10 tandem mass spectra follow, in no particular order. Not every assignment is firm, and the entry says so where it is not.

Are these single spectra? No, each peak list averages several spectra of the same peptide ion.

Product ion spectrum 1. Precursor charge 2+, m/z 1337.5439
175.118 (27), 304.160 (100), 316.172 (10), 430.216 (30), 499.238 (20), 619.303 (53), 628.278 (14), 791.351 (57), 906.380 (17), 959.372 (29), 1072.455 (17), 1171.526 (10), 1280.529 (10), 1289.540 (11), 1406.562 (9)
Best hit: (itraq4)-GNNS(ph)EC(cam)GNIVEEQNNGDSLDER
Confidence: firm
Order not fixed by the main ion series: G1-N2, S4-N15, G16-D17, S18-D20
Annotated peaks:
mz,ion
175.118,y1 +R
304.160,y2 +E
619.303,y5 +SLD
791.351,y7 +GD
316.172,b2 +(itraq4)-GN
430.216,b3 +N
499.238,b4-H3PO4
628.278,b5-H3PO4
959.372,b8-H3PO4
1072.455,b9-H3PO4
1171.526,b10-H3PO4

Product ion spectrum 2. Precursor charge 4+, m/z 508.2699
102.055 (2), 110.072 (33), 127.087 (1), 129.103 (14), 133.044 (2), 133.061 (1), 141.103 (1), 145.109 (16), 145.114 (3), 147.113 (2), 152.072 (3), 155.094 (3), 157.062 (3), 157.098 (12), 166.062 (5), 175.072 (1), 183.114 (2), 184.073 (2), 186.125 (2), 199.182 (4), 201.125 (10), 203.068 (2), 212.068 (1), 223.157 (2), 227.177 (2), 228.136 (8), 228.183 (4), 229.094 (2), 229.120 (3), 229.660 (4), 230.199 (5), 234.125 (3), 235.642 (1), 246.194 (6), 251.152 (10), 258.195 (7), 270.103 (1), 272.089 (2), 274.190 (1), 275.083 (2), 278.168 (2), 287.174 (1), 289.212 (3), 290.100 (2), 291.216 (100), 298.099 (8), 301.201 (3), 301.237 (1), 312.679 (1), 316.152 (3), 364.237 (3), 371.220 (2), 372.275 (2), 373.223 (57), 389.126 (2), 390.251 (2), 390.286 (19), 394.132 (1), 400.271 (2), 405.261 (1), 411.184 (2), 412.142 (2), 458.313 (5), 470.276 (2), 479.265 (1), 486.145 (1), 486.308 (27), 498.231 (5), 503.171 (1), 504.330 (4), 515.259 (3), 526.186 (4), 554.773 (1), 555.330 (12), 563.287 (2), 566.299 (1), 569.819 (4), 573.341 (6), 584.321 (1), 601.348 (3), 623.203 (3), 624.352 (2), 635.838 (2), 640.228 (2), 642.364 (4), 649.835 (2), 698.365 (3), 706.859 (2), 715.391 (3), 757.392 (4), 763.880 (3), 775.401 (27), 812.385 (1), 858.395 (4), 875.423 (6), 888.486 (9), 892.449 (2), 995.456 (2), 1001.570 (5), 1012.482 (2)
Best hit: (itraq4)-IDISSDIIHC(cam)NNNVK(itraq4)
Confidence: firm
Order not fixed by the main ion series: S5-D6
Annotated peaks:
mz,ion
291.216,y1 +K(itraq4)
390.286,y2 +V
504.330,y3 +N
892.449,y6 +C(cam)NN
515.259,y7^2 +H
258.195,b1 +(itraq4)-I
373.223,b2 +D
486.308,b3 +I
573.341,b4 +S
775.401,b6 +SD
888.486,b7 +I
1001.570,b8 +I
569.819,b9^2 +H
649.835,b10^2 +C(cam)
706.859,b11^2 +N
763.880,b12^2 +N
274.190,y1-NH3
372.275,y2-H2O
601.348,y4-NH3
715.391,y5-NH3
875.423,y6-NH3
1012.482,y7-NH3
563.287,y8-NH3^2
555.330,b4-H2O
642.364,b5-H2O
757.392,b6-H2O
812.385,b13-NH3^2
230.199,a1
458.313,a3
157.062,int SS-H2O
175.072,int SS
183.114,int IS-H2O
199.182,int II-CO
201.125,int IS
203.068,int SD
223.157,int IH-CO
227.177,int II
229.094,int NN
229.120,int DI
251.152,int IH
270.103,int HC(cam)-CO
272.089,int SSD-H2O
275.083,int C(cam)N
290.100,int SSD
298.099,int HC(cam)
316.152,int DIS
364.237,int IIH
389.126,int C(cam)NN
411.184,int IHC(cam)
412.142,int HC(cam)N
479.265,int DIIH
503.171,int C(cam)NNN
526.186,int HC(cam)NN
110.072,imm H
133.044,imm C(cam)
145.109,cleaved tag

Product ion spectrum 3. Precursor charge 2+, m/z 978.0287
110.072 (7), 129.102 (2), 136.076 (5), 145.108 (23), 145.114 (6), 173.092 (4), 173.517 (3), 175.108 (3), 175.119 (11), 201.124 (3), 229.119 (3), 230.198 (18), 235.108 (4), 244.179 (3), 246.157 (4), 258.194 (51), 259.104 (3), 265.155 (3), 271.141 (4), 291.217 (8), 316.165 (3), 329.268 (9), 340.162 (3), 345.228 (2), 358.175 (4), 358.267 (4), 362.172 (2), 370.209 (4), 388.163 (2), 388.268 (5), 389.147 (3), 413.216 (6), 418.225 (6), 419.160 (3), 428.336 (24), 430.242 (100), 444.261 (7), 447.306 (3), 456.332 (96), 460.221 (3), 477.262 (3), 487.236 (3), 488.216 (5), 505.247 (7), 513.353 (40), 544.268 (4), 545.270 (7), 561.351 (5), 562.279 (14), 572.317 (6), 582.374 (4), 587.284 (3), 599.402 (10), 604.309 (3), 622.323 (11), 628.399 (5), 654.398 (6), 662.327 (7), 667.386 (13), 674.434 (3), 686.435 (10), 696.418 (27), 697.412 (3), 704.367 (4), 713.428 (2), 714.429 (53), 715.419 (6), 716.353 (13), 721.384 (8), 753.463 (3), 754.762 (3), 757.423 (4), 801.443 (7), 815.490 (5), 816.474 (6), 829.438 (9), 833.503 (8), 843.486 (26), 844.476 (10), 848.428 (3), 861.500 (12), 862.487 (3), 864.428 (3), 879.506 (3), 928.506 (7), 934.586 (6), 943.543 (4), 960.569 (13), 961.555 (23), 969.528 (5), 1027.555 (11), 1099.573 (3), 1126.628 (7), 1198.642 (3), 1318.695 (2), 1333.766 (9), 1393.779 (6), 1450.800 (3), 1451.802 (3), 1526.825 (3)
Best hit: (itraq4)-LC(cam)SGPGIVGNVLVDPSAR
Confidence: firm
Order not fixed by the main ion series: P5-G6, G9-N10, L12-V13, P15-S16
Annotated peaks:
mz,ion
175.119,y1 +R
246.157,y2 +A
430.242,y4 +PS
545.270,y5 +D
757.423,y7 +LV
1027.555,y10 +GNV
1126.628,y11 +V
1393.779,y14 +PGI
1450.800,y15 +G
258.194,b1 +(itraq4)-L
418.225,b2 +C(cam)
562.279,b4 +SG
716.353,b6 +PG
829.438,b7 +I
928.506,b8 +V
1099.573,b10 +GN
1198.642,b11 +V
316.165,y3-NH3
413.216,y4-NH3
544.268,b4-H2O
230.198,a1
477.262,a3
801.443,a7
271.141,int VGN
370.209,int VGNV
145.108,cleaved tag
1451.802,y15 13C

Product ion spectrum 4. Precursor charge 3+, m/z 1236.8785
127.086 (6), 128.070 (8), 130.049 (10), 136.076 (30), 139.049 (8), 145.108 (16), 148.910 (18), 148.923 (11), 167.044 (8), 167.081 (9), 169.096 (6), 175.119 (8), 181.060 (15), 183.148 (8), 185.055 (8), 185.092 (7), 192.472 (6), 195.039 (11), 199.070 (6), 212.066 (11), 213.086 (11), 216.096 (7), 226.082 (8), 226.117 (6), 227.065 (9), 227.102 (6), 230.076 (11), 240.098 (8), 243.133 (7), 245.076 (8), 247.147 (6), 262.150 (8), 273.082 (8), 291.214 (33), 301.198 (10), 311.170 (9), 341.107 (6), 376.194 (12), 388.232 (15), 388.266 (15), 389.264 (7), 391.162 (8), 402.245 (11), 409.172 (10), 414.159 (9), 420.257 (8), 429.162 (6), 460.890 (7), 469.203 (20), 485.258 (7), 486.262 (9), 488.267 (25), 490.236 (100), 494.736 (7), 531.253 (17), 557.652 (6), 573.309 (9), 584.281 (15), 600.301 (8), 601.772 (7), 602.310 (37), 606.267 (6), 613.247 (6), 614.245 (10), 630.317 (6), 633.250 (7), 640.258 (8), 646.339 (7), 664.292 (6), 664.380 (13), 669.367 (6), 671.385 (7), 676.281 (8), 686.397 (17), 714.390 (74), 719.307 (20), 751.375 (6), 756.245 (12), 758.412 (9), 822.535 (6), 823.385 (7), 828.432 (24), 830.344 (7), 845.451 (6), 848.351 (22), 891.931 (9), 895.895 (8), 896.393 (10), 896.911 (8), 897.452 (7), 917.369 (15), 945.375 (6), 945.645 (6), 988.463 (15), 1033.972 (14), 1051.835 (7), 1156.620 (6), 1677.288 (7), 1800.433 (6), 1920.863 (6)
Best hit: (itraq4)-LNDNINC(cam)VINDDYIK(itraq4)DIEEDS(ph)ENDNNSR
Confidence: good
Order not fixed by the main ion series: L1-I5, V8-S21, N23-D24
Annotated peaks:
mz,ion
175.119,y1 +R
262.150,y2 +S
376.194,y3 +N
490.236,y4 +N
719.307,y6 +ND
848.351,y7 +E
714.390,b5
828.432,b6 +N
988.463,b7 +C(cam)
830.344,y7-H2O
917.369,y8-H3PO4
895.895,y14-H3PO4^2
1033.972,y16-H3PO4^2
584.281,b4-NH3
686.397,a5
664.380,int DYIK(itraq4)
136.076,imm Y
145.108,cleaved tag
896.393,y14-H3PO4^2 13C

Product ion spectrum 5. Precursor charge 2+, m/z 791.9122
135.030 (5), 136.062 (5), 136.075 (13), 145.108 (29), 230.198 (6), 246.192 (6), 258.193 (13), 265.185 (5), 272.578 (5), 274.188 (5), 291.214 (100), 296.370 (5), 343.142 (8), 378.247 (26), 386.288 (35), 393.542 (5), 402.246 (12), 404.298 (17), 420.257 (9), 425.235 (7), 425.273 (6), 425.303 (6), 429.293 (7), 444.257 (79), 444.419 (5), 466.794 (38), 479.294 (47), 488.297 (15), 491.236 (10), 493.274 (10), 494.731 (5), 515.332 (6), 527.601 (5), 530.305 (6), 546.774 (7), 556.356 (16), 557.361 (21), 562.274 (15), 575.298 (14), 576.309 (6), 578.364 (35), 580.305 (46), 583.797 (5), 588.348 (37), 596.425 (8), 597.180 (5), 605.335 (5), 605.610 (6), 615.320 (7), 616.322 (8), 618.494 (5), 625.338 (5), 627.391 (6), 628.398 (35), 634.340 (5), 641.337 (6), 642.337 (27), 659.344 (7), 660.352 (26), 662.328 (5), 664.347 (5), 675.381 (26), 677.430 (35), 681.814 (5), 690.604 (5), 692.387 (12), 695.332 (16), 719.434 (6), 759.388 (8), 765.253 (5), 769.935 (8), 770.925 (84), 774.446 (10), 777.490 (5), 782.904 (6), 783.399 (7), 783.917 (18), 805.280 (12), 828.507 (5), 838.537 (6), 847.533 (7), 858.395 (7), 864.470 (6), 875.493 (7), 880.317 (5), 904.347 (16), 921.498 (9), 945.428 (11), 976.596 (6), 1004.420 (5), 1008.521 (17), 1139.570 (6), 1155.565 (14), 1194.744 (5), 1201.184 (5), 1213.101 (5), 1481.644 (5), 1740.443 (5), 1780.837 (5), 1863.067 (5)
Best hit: (itraq4)-IADMSGATC(cam)QIK(itraq4)
Confidence: firm
Order not fixed by the main ion series: A2-D3, A7-T8, C9-Q10
Annotated peaks:
mz,ion
291.214,y1 +K(itraq4)
404.298,y2 +I
692.387,y4 +C(cam)Q
864.470,y6 +AT
921.498,y7 +G
1008.521,y8 +S
1139.570,y9 +M
258.193,b1 +(itraq4)-I
444.257,b3 +AD
575.298,b4 +M
662.328,b5 +S
274.188,y1-NH3
386.288,y2-H2O
515.332,y3-NH3
230.198,a1
634.340,a5
782.904,precursor-H2O^2
783.399,precursor-NH3^2
145.108,cleaved tag
576.309,b4 13C

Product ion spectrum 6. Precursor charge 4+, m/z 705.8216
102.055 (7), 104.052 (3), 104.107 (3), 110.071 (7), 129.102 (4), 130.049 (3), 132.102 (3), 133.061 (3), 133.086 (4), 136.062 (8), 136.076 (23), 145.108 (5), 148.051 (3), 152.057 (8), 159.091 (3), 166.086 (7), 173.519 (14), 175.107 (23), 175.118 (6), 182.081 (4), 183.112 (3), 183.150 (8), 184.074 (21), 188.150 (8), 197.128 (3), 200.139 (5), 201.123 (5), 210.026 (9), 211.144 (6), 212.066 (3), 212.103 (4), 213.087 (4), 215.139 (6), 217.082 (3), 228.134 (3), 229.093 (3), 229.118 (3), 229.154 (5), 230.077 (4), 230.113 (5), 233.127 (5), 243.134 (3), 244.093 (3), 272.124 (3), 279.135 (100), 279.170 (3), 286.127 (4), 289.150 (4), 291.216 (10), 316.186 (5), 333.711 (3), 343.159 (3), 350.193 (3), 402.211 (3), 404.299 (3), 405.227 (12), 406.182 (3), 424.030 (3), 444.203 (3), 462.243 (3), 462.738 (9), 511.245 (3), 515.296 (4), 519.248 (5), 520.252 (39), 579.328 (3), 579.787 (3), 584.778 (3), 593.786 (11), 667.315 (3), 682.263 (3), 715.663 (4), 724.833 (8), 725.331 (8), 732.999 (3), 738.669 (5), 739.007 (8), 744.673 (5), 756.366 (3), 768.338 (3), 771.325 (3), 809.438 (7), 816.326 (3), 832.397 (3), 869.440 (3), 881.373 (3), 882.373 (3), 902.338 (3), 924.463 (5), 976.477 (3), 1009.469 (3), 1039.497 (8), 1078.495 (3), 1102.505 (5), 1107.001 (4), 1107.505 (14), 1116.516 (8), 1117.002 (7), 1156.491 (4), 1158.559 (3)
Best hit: (itraq4)-K(itraq4)NYDDDFFDLSDRDQS(ph)IVPY
Confidence: tentative
Next best: (itraq4)-K(itraq4)NYDDDFFDLS(ph)DRDQSIVPY (tentative)
Annotated peaks under the best match:
mz,ion
182.081,y1 +Y
279.135,y2 +P
809.438,b4
405.227,b4^2
924.463,b5 +D
462.738,b5^2
1039.497,b6 +D
520.252,b6^2
593.786,b7^2 +F
667.315,b8^2 +F
724.833,b9^2 +D
768.338,y6-H2O
511.245,b6-H2O^2
584.778,b7-H2O^2
1009.469,b14-NH3^2
1116.516,b16-H3PO4^2
1156.491,b16-H2O^2
136.076,imm Y
145.108,cleaved tag
725.331,b9^2 13C
1117.002,b16-H3PO4^2 13C

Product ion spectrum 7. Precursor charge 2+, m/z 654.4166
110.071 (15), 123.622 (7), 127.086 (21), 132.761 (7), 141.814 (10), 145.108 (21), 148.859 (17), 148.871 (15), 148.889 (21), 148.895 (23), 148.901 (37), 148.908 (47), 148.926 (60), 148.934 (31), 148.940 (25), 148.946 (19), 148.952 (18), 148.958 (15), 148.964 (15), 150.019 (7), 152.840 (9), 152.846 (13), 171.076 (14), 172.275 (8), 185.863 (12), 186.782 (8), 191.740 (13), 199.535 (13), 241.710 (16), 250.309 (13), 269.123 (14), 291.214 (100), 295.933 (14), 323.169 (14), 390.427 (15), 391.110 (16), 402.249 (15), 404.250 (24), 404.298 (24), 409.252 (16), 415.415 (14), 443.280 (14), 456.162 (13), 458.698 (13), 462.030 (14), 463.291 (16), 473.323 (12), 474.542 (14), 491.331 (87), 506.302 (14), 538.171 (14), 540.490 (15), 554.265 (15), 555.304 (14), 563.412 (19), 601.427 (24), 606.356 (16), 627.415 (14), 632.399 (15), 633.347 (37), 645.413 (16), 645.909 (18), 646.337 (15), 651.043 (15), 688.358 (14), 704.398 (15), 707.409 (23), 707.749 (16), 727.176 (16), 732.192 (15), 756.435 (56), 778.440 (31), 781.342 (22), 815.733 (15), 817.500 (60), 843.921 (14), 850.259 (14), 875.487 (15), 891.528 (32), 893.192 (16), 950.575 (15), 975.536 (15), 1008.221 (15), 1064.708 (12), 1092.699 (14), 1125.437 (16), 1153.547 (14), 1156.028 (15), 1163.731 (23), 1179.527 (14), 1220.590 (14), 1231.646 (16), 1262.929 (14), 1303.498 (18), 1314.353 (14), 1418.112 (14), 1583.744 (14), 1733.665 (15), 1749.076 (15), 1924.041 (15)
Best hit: (itraq4)-K(itraq4)LATDSLK(itraq4)
Confidence: firm
Order not fixed by the main ion series: none
Annotated peaks:
mz,ion
291.214,y1 +K(itraq4)
404.298,y2 +L
491.331,y3 +S
606.356,y4 +D
707.409,y5 +T
778.440,y6 +A
891.528,y7 +L
601.427,b3 +(itraq4)-K(itraq4)LA
817.500,b5 +TD
409.252,b5^2
473.323,y3-H2O
645.413,precursor-H2O^2
145.108,cleaved tag
645.909,precursor-H2O^2 13C

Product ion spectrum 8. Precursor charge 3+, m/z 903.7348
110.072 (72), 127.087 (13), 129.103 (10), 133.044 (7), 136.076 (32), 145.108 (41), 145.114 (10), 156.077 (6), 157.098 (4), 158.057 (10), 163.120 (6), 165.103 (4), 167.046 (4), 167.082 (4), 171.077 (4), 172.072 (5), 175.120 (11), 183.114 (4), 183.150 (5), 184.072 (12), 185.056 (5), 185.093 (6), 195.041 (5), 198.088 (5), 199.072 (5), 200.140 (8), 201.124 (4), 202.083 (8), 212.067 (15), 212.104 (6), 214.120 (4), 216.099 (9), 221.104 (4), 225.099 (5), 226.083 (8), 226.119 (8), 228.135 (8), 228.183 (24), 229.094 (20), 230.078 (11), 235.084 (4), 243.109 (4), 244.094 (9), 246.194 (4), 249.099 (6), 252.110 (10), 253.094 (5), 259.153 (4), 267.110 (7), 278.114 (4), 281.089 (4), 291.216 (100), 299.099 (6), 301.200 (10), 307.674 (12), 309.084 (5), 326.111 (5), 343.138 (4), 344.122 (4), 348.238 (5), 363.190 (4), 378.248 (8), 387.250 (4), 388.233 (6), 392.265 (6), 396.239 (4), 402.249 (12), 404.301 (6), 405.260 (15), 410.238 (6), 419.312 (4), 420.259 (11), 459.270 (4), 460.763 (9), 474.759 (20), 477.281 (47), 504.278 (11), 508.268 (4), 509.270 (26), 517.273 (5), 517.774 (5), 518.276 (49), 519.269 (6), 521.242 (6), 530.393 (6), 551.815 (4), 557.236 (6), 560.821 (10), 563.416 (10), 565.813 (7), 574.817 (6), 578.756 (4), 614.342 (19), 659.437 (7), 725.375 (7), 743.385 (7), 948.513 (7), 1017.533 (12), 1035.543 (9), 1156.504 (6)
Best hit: (itraq4)-LK(itraq4)EC(cam)ESIFC(cam)DS(ph)NDEHGEK(itraq4)
Confidence: firm
Order not fixed by the main ion series: L1-K2, F8-D13
Annotated peaks:
mz,ion
291.216,y1 +K(itraq4)
420.259,y2 +E
477.281,y3 +G
614.342,y4 +H
307.674,y4^2
743.385,y5 +E
530.393,b2 +(itraq4)-LK(itraq4)
659.437,b3 +E
410.238,b4^2 +C(cam)
948.513,b5 +E
474.759,b5^2
1035.543,b6 +S
518.276,b6^2
574.817,b7^2 +I
402.249,y2-H2O
459.270,y3-H2O
725.375,y5-H2O
363.190,y5-H2O^2
521.242,y8-H3PO4^2
1156.504,y9-H3PO4
578.756,y9-H3PO4^2
1017.533,b6-H2O
509.270,b6-H2O^2
565.813,b7-H2O^2
183.114,int SI-H2O
201.124,int SI
202.083,int ND-CO
230.078,int ND
249.099,int EH-H2O
267.110,int EH
110.072,imm H
133.044,imm C(cam)
145.108,cleaved tag

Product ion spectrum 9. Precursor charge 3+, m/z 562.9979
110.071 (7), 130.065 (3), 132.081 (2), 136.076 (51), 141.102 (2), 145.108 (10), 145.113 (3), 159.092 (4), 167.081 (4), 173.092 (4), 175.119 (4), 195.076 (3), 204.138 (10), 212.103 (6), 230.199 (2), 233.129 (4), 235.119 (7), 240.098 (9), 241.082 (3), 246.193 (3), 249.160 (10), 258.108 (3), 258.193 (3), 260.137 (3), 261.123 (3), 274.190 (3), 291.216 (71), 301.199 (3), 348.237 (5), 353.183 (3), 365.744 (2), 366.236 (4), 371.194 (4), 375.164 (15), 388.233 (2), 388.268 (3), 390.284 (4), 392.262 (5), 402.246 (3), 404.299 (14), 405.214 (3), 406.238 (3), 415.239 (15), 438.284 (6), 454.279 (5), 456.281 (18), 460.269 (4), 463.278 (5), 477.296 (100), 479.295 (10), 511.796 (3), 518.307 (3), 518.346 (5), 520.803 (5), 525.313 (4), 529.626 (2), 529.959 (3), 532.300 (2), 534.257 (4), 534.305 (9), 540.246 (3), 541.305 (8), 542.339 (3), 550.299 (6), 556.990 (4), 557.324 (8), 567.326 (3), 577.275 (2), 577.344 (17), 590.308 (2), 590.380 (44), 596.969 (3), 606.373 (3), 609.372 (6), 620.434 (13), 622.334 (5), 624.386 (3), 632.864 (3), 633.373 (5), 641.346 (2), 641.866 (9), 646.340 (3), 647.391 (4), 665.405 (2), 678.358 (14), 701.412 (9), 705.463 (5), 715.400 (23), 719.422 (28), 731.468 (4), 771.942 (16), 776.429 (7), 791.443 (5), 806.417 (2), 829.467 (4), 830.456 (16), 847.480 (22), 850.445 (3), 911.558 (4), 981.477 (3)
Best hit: (itraq4)-IFELEYQGK(itraq4)K(itraq4)
Confidence: firm
Order not fixed by the main ion series: Y6-Q7, G8-K9
Annotated peaks:
mz,ion
291.216,y1 +K(itraq4)
620.434,y3 +GK(itraq4)
911.558,y5 +YQ
456.281,y5^2
520.803,y6^2 +E
577.344,y7^2 +L
641.866,y8^2 +E
715.400,y9^2 +F
258.193,b1 +(itraq4)-I
534.305,b3 +FE
647.391,b4 +L
776.429,b5 +E
274.190,y1-NH3
731.468,y4-NH3
366.236,y4-NH3^2
511.796,y6-H2O^2
632.864,y8-H2O^2
230.199,a1
556.990,precursor-H2O^3
557.324,precursor-NH3^3
534.257,int LEYQ
136.076,imm Y
145.108,cleaved tag

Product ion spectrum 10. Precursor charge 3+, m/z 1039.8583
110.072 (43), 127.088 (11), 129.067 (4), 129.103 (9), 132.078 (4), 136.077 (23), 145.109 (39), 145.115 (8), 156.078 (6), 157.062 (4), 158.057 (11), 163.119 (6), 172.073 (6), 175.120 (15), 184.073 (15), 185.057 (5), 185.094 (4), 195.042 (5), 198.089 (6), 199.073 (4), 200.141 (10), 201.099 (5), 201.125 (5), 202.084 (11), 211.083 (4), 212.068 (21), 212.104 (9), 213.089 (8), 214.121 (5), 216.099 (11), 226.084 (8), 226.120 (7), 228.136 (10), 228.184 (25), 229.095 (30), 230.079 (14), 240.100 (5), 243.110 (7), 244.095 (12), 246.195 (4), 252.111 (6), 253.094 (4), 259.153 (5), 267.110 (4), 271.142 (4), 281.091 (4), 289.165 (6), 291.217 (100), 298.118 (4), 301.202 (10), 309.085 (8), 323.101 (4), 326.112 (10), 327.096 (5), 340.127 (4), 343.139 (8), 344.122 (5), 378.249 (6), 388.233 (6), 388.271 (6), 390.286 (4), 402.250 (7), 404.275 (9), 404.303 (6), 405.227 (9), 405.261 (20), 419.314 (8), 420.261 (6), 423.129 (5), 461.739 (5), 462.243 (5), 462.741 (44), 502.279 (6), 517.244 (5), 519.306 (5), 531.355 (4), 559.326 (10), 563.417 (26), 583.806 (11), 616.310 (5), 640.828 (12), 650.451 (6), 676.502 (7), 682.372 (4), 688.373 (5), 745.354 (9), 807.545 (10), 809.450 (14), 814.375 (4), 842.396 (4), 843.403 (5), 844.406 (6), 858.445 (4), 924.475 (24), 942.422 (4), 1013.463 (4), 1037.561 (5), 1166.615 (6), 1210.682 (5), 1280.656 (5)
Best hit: (itraq4)-K(itraq4)NYDDIENLGDNNNSSNDMLK(itraq4)K(itraq4)
Confidence: firm
Order not fixed by the main ion series: K1-N2, Y3-D4, L9-N14, S15-D18
Annotated peaks:
mz,ion
291.217,y1 +K(itraq4)
563.417,y2 +K(itraq4)
676.502,y3 +L
807.545,y4 +M
404.275,y4^2
1210.682,y8
531.355,b2 +(itraq4)-K(itraq4)N
809.450,b4 +YD
405.227,b4^2
924.475,b5 +D
462.741,b5^2
1037.561,b6 +I
1166.615,b7 +E
583.806,b7^2
1280.656,b8 +N
640.828,b8^2
343.139,int NNN
344.122,int DNN
136.077,imm Y
145.109,cleaved tag

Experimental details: The sample derives from Plasmodium falciparum. Fragmentation by HCD.